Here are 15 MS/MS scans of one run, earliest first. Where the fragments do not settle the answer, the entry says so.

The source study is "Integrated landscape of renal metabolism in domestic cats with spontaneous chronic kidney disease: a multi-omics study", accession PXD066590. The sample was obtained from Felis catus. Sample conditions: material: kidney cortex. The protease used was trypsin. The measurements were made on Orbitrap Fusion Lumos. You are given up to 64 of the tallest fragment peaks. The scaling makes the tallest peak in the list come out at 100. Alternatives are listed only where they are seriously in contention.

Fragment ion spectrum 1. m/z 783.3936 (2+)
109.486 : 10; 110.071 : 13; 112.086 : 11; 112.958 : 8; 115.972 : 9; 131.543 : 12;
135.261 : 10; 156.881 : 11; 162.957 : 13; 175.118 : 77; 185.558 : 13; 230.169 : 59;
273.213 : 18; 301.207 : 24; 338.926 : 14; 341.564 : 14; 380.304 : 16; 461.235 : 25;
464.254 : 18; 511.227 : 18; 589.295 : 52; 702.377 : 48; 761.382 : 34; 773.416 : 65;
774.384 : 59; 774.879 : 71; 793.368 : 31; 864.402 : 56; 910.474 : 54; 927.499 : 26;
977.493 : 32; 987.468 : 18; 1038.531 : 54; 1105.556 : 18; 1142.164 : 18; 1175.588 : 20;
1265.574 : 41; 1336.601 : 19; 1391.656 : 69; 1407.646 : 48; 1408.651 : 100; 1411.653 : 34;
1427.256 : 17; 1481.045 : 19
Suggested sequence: [TMT6plex]-AC[Carbamidomethyl]QIAHQHTDR (99%)
Theoretical neutral mass: 1564.7731 Da
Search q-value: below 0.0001
Fragment matches: 175.118: y_1 +R, 793.368: y_6, 864.402: y_7 +A, 977.493: y_8 +I, 1105.556: y_9 +Q, 1265.574: y_10 +C[Carbamidomethyl], 301.207: b_1 +[TMT6plex]-A, 461.235: b_2 +C[Carbamidomethyl], 589.295: b_3 +Q, 702.377: b_4 +I, 773.416: b_5 +A, 910.474: b_6 +H, 1038.531: b_7 +Q, 1175.588: b_8 +H, 1391.656: b_10 +TD, 511.227: y_4-17, 273.213: a_1, 774.384: p-18^2, 774.879: p-17^2, 110.071: H immonium, 112.086: R-17 immonium, 230.169: whole tag

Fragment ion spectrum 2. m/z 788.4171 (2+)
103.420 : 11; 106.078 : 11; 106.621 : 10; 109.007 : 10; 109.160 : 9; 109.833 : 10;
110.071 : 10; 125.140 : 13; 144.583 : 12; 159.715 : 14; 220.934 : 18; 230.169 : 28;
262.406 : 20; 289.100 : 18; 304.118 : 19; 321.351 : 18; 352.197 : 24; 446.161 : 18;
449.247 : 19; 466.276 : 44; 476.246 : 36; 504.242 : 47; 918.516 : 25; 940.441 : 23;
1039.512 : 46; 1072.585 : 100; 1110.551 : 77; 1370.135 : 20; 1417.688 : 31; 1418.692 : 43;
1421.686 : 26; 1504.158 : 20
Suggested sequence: [TMT6plex]-GGC[Carbamidomethyl]PGPGGAVAPPPR (90%)
Theoretical neutral mass: 1574.8190 Da
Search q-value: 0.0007
Fragment matches: 466.276: y_4, 918.516: y_10, 1072.585: y_12 +PG, 504.242: b_3 +[TMT6plex]-GGC[Carbamidomethyl], 940.441: b_9, 1039.512: b_10 +V, 1110.551: b_11 +A, 352.197: y_3-17, 449.247: y_4-17, 476.246: a_3, 230.169: whole tag

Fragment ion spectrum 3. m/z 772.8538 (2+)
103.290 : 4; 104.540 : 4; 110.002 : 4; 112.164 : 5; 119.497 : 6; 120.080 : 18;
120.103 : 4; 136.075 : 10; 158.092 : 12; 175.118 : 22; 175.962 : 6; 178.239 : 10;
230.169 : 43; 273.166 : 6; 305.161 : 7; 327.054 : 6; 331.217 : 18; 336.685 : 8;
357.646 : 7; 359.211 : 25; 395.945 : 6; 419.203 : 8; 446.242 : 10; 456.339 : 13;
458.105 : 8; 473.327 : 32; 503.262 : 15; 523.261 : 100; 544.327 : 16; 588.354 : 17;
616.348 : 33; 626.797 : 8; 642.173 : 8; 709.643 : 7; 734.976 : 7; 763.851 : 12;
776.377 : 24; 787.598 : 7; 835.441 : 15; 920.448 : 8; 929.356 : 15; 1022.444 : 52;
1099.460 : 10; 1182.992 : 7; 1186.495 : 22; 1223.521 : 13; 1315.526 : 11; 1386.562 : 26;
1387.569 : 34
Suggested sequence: [TMT6plex]-ESGIC[Carbamidomethyl]MDSGGFR (99%)
Theoretical neutral mass: 1543.6962 Da
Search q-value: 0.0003
Fragment matches: 175.118: y_1 +R, 523.261: y_5, 929.356: y_8 +C[Carbamidomethyl]MD, 1099.460: y_10 +GI, 1186.495: y_11 +S, 359.211: b_1 +[TMT6plex]-E, 446.242: b_2 +S, 503.262: b_3 +G, 616.348: b_4 +I, 776.377: b_5 +C[Carbamidomethyl], 1022.444: b_7 +MD, 1223.521: b_10 +SGG, 158.092: y_1-17, 305.161: y_2-17, 419.203: y_4-17, 331.217: a_1, 588.354: a_4, 763.851: p-18^2, 120.080: F immonium, 230.169: whole tag

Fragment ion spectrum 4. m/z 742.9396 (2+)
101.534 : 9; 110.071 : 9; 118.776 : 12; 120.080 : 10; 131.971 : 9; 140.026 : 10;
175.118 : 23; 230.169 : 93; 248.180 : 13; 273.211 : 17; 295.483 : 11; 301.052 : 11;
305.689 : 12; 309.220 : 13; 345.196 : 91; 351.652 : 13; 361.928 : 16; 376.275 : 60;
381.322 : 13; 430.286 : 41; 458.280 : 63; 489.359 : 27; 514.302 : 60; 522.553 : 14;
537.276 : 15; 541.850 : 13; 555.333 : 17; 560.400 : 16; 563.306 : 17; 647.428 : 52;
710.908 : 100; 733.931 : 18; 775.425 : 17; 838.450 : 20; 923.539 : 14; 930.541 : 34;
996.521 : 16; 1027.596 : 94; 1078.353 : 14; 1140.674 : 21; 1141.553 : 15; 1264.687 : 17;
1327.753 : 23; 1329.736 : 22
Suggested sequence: [TMT6plex]-DLPPADSAIK[TMT6plex] (99%)
Theoretical neutral mass: 1483.8652 Da
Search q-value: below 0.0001
Fragment matches: 376.275: y_1 +K[TMT6plex], 489.359: y_2 +I, 560.400: y_3 +A, 647.428: y_4 +S, 930.541: y_7 +PAD, 1027.596: y_8 +P, 514.302: y_8^2, 1140.674: y_9 +L, 345.196: b_1 +[TMT6plex]-D, 458.280: b_2 +L, 555.333: b_3 +P, 838.450: b_6 +PAD, 996.521: b_8 +SA, 430.286: a_2, 733.931: p-18^2, 230.169: whole tag

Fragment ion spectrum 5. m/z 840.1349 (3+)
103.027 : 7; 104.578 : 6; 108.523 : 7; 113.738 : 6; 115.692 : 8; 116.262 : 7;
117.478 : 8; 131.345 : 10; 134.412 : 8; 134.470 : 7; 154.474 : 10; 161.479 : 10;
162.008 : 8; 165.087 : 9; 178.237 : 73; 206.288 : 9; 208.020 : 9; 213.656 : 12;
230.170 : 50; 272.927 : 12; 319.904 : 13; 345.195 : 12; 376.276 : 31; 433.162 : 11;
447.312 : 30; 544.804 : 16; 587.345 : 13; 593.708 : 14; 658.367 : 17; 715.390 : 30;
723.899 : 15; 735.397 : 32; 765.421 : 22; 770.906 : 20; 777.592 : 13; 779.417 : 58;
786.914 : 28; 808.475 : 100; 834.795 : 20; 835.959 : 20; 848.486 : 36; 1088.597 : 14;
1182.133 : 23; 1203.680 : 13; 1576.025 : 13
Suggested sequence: [TMT6plex]-DEK[TMT6plex]EQLNNQILC[Carbamidomethyl]QAK[TMT6plex] (99%)
Theoretical neutral mass: 2517.3830 Da
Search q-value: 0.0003
Fragment matches: 376.276: y_1 +K[TMT6plex], 447.312: y_2 +A, 735.397: y_4 +C[Carbamidomethyl]Q, 848.486: y_5 +L, 1203.680: y_8 +NQI, 345.195: b_1 +[TMT6plex]-D, 1088.597: b_5, 544.804: b_5^2, 658.367: b_7^2 +LN, 715.390: b_8^2 +N, 779.417: b_9^2 +Q, 835.959: b_10^2 +I, 770.906: b_9-17^2, 230.170: whole tag

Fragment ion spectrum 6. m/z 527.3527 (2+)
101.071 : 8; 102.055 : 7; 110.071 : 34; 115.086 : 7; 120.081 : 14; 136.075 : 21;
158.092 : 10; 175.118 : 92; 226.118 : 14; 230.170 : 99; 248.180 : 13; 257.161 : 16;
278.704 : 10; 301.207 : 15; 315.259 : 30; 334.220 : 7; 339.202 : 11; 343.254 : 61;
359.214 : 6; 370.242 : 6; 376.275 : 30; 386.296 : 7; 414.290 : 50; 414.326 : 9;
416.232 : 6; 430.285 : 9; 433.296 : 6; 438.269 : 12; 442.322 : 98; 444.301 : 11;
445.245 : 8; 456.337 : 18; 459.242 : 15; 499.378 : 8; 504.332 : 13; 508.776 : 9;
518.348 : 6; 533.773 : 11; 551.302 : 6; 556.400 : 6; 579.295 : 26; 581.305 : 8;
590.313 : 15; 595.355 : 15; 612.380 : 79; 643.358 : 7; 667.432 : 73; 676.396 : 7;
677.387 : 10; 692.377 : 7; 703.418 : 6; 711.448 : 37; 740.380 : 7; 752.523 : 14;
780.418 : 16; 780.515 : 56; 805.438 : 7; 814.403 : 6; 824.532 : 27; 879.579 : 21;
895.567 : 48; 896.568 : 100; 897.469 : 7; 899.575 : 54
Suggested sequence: [TMT6plex]-LVPQLVR (65%)
Fragment matches: 175.118: y_1 +R, 612.380: y_5, 711.448: y_6 +V, 343.254: b_1 +[TMT6plex]-L, 442.322: b_2 +V, 667.432: b_4 +PQ, 780.515: b_5 +L, 879.579: b_6 +V, 158.092: y_1-17, 257.161: y_2-17, 370.242: y_3-17, 595.355: y_5-17, 315.259: a_1, 414.326: a_2, 752.523: a_5, 518.348: p-18^2, 226.118: internal PQ, 339.202: internal PQL, 438.269: internal VPQL, 101.071: Q immonium, 230.170: whole tag

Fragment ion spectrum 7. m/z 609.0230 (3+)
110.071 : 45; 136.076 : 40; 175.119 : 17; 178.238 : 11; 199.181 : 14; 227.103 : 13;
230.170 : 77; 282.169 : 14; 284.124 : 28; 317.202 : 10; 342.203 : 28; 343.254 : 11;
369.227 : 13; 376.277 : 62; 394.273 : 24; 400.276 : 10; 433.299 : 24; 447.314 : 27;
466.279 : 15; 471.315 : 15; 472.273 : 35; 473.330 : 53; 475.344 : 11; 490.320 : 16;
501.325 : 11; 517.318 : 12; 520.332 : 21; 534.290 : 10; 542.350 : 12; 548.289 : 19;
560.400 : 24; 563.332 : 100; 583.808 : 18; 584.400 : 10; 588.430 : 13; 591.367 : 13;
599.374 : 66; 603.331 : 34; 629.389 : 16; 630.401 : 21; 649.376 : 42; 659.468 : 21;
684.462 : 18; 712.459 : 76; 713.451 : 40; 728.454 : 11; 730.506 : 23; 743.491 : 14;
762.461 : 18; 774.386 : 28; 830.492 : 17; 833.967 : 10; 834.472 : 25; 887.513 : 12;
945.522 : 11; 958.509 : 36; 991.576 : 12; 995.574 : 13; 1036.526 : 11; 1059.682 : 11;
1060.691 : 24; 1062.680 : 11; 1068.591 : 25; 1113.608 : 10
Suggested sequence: [TMT6plex]-AVAAGLPEGPAVPPPPR (99%)
Theoretical neutral mass: 1824.0461 Da
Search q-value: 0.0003
Fragment matches: 175.119: y_1 +R, 369.227: y_3 +PP, 466.279: y_4 +P, 563.332: y_5 +P, 282.169: y_5^2, 830.492: y_8 +PAV, 887.513: y_9 +G, 1113.608: y_11 +PE, 400.276: b_2 +[TMT6plex]-AV, 471.315: b_3 +A, 542.350: b_4 +A, 599.374: b_5 +G, 712.459: b_6 +L, 995.574: b_9 +PEG, 684.462: a_6, 284.124: internal PEG, 230.170: whole tag

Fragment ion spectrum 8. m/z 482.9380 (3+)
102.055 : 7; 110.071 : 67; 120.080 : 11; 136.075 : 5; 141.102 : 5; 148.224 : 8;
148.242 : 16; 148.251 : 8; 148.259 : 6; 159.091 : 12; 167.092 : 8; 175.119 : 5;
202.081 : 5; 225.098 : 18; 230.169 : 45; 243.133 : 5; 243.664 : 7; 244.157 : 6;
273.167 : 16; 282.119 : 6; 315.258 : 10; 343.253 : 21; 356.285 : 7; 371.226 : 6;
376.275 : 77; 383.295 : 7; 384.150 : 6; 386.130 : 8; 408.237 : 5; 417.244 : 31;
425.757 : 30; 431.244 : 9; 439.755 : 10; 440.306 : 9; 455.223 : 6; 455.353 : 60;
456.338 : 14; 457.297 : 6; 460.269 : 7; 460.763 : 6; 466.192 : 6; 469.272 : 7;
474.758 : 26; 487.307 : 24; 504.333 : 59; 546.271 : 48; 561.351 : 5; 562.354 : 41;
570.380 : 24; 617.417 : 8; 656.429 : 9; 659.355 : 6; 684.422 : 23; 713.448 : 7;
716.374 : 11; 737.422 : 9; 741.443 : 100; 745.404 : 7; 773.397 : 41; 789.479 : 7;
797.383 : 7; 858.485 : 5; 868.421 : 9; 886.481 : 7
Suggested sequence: not identified

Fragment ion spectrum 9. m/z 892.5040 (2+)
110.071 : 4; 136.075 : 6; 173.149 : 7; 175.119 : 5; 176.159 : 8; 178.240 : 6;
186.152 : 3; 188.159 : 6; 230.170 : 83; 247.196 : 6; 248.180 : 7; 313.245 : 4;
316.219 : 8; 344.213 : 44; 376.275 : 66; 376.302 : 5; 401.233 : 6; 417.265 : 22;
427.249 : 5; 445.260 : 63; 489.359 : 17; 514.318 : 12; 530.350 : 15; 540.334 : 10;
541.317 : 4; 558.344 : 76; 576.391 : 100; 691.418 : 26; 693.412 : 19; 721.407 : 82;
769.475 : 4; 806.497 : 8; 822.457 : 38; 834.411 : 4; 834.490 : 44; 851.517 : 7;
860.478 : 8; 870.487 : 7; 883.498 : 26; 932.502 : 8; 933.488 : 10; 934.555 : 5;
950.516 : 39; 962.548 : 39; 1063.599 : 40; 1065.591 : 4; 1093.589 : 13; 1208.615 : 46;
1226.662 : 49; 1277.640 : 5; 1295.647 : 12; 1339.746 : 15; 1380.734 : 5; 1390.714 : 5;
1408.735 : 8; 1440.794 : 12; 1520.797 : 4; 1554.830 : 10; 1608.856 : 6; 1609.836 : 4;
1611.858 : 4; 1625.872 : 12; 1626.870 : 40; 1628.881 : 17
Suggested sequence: [TMT6plex]-NTLYLQMDSLK[TMT6plex] (99%)
Theoretical neutral mass: 1782.9956 Da
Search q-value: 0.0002
Fragment matches: 376.275: y_1 +K[TMT6plex], 489.359: y_2 +L, 576.391: y_3 +S, 691.418: y_4 +D, 822.457: y_5 +M, 950.516: y_6 +Q, 1063.599: y_7 +L, 1226.662: y_8 +Y, 1339.746: y_9 +L, 1440.794: y_10 +T, 344.213: b_1 +[TMT6plex]-N, 445.260: b_2 +T, 558.344: b_3 +L, 721.407: b_4 +Y, 834.490: b_5 +L, 962.548: b_6 +Q, 1093.589: b_7 +M, 1208.615: b_8 +D, 1295.647: b_9 +S, 1408.735: b_10 +L, 932.502: y_6-18, 933.488: y_6-17, 427.249: b_2-18, 540.334: b_3-18, 541.317: b_3-17, 1277.640: b_9-18, 1390.714: b_10-18, 316.219: a_1, 417.265: a_2, 530.350: a_3, 693.412: a_4, 806.497: a_5, 934.555: a_6, 1065.591: a_7, 1380.734: a_10, 883.498: p-18^2, 136.075: Y immonium, 230.170: whole tag

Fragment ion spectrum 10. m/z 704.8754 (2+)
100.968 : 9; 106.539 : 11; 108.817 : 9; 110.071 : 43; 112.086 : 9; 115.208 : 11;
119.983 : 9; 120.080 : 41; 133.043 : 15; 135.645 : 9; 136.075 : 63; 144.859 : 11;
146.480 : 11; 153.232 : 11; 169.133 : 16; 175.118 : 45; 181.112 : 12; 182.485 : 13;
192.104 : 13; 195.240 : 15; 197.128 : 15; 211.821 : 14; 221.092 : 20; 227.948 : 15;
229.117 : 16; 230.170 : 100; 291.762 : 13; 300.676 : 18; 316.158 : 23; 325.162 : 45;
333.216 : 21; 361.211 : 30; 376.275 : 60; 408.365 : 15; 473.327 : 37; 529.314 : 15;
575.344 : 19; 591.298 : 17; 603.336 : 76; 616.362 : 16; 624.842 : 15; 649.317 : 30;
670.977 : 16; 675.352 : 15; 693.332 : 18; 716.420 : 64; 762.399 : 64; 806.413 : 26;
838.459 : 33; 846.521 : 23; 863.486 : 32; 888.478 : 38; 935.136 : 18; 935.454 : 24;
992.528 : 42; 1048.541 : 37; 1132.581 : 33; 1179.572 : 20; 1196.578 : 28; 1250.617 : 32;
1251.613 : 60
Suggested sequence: [TMT6plex]-MLELFEQNR (99%)
Theoretical neutral mass: 1407.7383 Da
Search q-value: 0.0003
Fragment matches: 175.118: y_1 +R, 693.332: y_5, 806.413: y_6 +L, 935.454: y_7 +E, 1048.541: y_8 +L, 361.211: b_1 +[TMT6plex]-M, 603.336: b_3 +LE, 716.420: b_4 +L, 863.486: b_5 +F, 992.528: b_6 +E, 333.216: a_1, 575.344: a_3, 112.086: R-17 immonium, 120.080: F immonium, 230.170: whole tag

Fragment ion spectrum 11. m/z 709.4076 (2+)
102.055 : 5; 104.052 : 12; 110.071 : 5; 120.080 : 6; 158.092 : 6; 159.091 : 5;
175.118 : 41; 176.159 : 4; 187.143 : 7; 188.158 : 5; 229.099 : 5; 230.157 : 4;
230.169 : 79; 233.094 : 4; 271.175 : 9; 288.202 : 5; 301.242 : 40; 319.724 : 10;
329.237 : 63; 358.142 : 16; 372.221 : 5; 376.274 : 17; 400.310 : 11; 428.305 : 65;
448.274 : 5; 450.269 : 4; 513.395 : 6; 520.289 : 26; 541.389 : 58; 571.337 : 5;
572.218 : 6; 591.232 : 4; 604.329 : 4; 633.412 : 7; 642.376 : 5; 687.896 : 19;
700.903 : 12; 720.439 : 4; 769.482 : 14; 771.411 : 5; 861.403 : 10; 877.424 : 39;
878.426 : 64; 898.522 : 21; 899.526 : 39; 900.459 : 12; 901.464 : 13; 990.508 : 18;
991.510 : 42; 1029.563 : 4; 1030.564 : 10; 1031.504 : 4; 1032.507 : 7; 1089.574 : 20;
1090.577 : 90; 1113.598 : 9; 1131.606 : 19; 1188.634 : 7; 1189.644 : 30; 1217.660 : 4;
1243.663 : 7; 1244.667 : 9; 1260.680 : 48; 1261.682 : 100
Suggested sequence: [TMT6plex]-VVLPMEMTIR (99%)
Theoretical neutral mass: 1416.8036 Da
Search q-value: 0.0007
Fragment matches: 175.118: y_1 +R, 288.202: y_2 +I, 520.289: y_4 +MT, 877.424: y_7 +PME, 990.508: y_8 +L, 1089.574: y_9 +V, 329.237: b_1 +[TMT6plex]-V, 428.305: b_2 +V, 541.389: b_3 +L, 769.482: b_5 +PM, 898.522: b_6 +E, 1029.563: b_7 +M, 158.092: y_1-17, 271.175: y_2-17, 372.221: y_3-17, 301.242: a_1, 400.310: a_2, 513.395: a_3, 358.142: internal PME, 102.055: E immonium, 104.052: M immonium, 230.169: whole tag

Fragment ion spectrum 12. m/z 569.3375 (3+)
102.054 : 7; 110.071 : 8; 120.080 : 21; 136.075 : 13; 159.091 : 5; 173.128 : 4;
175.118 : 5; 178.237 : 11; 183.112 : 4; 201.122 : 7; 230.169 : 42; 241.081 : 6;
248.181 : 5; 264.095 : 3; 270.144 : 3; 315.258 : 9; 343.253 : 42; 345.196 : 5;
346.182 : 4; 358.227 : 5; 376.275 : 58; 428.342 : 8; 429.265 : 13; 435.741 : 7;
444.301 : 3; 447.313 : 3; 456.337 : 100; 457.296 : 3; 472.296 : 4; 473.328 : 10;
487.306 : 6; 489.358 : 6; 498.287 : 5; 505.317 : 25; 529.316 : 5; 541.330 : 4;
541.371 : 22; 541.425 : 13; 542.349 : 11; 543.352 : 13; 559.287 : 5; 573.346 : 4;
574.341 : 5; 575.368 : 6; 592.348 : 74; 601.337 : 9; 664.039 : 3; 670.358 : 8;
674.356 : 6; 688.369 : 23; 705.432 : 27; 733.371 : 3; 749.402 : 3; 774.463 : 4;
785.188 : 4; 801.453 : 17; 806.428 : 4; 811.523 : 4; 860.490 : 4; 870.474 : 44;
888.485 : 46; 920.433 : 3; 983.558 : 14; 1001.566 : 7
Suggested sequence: [TMT6plex]-LEESLSIISEK[TMT6plex] (99%)
Theoretical neutral mass: 1704.9915 Da
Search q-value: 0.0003
Fragment matches: 376.275: y_1 +K[TMT6plex], 505.317: y_2 +E, 592.348: y_3 +S, 705.432: y_4 +I, 343.253: b_1 +[TMT6plex]-L, 472.296: b_2 +E, 601.337: b_3 +E, 688.369: b_4 +S, 801.453: b_5 +L, 888.485: b_6 +S, 1001.566: b_7 +I, 487.306: y_2-18, 574.341: y_3-18, 670.358: b_4-18, 870.474: b_6-18, 983.558: b_7-18, 315.258: a_1, 444.301: a_2, 573.346: a_3, 860.490: a_6, 173.128: internal SL-28, 183.112: internal SL-18, 201.122: internal SL, 102.054: E immonium, 230.169: whole tag

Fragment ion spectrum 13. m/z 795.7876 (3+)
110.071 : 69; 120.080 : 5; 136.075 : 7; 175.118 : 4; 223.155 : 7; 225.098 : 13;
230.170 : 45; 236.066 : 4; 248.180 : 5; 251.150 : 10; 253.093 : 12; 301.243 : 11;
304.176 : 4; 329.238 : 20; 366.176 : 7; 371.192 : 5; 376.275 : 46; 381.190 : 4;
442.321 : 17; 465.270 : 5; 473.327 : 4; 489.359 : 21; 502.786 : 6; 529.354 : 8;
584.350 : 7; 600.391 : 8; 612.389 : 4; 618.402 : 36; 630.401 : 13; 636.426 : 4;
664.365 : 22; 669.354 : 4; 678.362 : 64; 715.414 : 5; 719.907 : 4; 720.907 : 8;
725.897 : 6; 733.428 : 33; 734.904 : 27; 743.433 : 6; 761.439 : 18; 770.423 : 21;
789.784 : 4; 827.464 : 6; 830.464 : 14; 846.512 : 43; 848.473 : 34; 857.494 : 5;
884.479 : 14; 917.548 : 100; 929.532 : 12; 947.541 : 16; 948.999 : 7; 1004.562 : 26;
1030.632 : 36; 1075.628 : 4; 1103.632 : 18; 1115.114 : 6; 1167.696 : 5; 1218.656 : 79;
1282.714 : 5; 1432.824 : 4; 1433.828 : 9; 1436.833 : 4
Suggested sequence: [TMT6plex]-VISTMSVGVDHLALDEIK[TMT6plex] (99%)
Theoretical neutral mass: 2384.3391 Da
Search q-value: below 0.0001
Fragment matches: 376.275: y_1 +K[TMT6plex], 489.359: y_2 +I, 618.402: y_3 +E, 733.428: y_4 +D, 846.512: y_5 +L, 917.548: y_6 +A, 1030.632: y_7 +L, 1167.696: y_8 +H, 584.350: y_8^2, 1282.714: y_9 +D, 719.907: y_11^2 +GV, 329.238: b_1 +[TMT6plex]-V, 442.321: b_2 +I, 529.354: b_3 +S, 630.401: b_4 +T, 761.439: b_5 +M, 848.473: b_6 +S, 947.541: b_7 +V, 1004.562: b_8 +G, 1103.632: b_9 +V, 1218.656: b_10 +D, 678.362: b_11^2 +H, 734.904: b_12^2 +L, 770.423: b_13^2 +A, 884.479: b_15^2 +LD, 948.999: b_16^2 +E, 600.391: y_3-18, 715.414: y_4-18, 612.389: b_4-18, 743.433: b_5-18, 830.464: b_6-18, 929.532: b_7-18, 669.354: b_11-18^2, 725.897: b_12-18^2, 301.243: a_1, 789.784: p-18^3, 223.155: internal HL-28, 225.098: internal DH-28, 251.150: internal HL, 253.093: internal DH, 366.176: internal DHL, 371.192: internal VGVD, 110.071: H immonium, 230.170: whole tag

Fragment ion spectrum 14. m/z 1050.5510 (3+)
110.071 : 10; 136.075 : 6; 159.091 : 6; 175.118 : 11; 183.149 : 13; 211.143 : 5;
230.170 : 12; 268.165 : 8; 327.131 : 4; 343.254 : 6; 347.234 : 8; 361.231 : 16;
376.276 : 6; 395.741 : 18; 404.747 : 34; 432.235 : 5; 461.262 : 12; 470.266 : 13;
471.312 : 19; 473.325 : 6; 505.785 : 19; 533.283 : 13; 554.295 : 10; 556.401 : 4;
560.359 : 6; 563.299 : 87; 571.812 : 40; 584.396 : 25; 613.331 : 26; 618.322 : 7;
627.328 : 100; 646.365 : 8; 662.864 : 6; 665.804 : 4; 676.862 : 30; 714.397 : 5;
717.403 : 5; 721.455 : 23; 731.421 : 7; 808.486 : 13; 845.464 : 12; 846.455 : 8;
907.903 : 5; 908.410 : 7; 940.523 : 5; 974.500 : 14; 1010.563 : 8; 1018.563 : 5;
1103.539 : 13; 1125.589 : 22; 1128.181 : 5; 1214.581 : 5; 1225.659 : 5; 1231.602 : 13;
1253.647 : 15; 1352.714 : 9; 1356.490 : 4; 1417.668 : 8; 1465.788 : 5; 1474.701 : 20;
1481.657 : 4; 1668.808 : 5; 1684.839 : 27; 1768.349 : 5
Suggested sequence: [TMT6plex]-LQIHSMADQVLPLGWQEEQAITWAR (99%)
Theoretical neutral mass: 3148.6331 Da
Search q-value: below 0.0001
Fragment matches: 175.118: y_1 +R, 432.235: y_3 +WA, 533.283: y_4 +T, 646.365: y_5 +I, 717.403: y_6 +A, 845.464: y_7 +Q, 974.500: y_8 +E, 1103.539: y_9 +E, 1231.602: y_10 +Q, 1474.701: y_12 +GW, 1684.839: y_14 +PL, 343.254: b_1 +[TMT6plex]-L, 471.312: b_2 +Q, 584.396: b_3 +I, 721.455: b_4 +H, 361.231: b_4^2, 808.486: b_5 +S, 404.747: b_5^2, 470.266: b_6^2 +M, 1010.563: b_7 +A, 505.785: b_7^2, 1125.589: b_8 +D, 563.299: b_8^2, 1253.647: b_9 +Q, 627.328: b_9^2, 1352.714: b_10 +V, 676.862: b_10^2, 1465.788: b_11 +L, 1214.581: y_10-17, 395.741: b_5-18^2, 461.262: b_6-18^2, 554.295: b_8-18^2, 618.322: b_9-18^2, 556.401: a_3, 1225.659: a_9, 183.149: internal LP-28, 211.143: internal LP, 268.165: internal PLG, 110.071: H immonium, 159.091: W immonium, 230.170: whole tag

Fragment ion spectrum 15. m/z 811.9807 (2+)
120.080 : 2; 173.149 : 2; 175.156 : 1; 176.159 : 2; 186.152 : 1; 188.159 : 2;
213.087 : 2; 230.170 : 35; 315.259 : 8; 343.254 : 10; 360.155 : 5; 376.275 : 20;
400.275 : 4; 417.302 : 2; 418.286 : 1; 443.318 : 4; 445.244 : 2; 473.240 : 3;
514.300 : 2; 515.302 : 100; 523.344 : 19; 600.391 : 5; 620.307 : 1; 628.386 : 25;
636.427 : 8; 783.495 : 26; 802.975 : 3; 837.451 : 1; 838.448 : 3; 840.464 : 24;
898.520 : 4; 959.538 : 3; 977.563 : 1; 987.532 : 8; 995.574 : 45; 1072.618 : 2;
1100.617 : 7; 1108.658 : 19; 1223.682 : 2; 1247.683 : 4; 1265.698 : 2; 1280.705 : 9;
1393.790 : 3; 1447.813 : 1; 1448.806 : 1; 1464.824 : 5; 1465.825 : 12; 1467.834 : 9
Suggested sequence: [TMT6plex]-LGDIPDFLFK[TMT6plex] (99%)
Theoretical neutral mass: 1621.9485 Da
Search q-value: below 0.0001
Fragment matches: 376.275: y_1 +K[TMT6plex], 523.344: y_2 +F, 636.427: y_3 +L, 783.495: y_4 +F, 898.520: y_5 +D, 995.574: y_6 +P, 1108.658: y_7 +I, 1223.682: y_8 +D, 1280.705: y_9 +G, 343.254: b_1 +[TMT6plex]-L, 400.275: b_2 +G, 515.302: b_3 +D, 628.386: b_4 +I, 840.464: b_6 +PD, 987.532: b_7 +F, 1100.617: b_8 +L, 1247.683: b_9 +F, 977.563: y_6-18, 315.259: a_1, 600.391: a_4, 959.538: a_7, 1072.618: a_8, 802.975: p-18^2, 213.087: internal PD, 360.155: internal PDF, 473.240: internal IPDF, 620.307: internal PDFLF, 120.080: F immonium, 230.170: whole tag